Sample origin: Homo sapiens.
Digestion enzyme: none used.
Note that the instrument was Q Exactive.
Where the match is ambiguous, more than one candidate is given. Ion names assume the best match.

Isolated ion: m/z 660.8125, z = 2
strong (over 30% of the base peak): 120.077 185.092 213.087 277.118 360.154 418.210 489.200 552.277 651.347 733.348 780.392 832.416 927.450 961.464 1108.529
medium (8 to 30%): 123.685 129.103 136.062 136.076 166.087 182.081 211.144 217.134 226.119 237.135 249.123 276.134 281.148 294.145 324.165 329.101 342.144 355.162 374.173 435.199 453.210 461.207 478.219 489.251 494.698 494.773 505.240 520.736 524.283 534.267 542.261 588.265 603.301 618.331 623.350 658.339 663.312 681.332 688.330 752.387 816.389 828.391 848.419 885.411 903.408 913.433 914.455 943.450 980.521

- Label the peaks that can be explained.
  y1+ = 182.081, y2+ = 281.148, y3+ = 418.210, y4+ = 505.240, y5+ = 618.331, y6+ = 733.348, y7+ = 832.416, y8+ = 961.464, y9+ = 1108.529, y10++ = 603.301, b2+ = 213.087, b3+ = 360.154, b4+ = 489.200, b5+ = 588.265, b7+ = 816.389, b8+ = 903.408, b9++ = 520.736, y8-H2O+ = 943.450, b3-H2O+ = 342.144, b8-H2O+ = 885.411, a2+ = 185.092, internal-HV = 237.135, internal-FE-CO = 249.123, internal-FE = 277.118, internal-SHV = 324.165, internal-PFE = 374.173, internal-DLSH = 453.210, immonium Y = 136.076

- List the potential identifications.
  DPFEVDLSHVY [0.99]

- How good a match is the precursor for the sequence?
  The mass error is +5.3 ppm, as the calculated m/z is 660.8090.

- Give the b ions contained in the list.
  b2, b3, b4, b5, b7, b8 and b9.

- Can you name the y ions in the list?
  y1, y2, y3, y4, y5, y6, y7, y8, y9 and y10.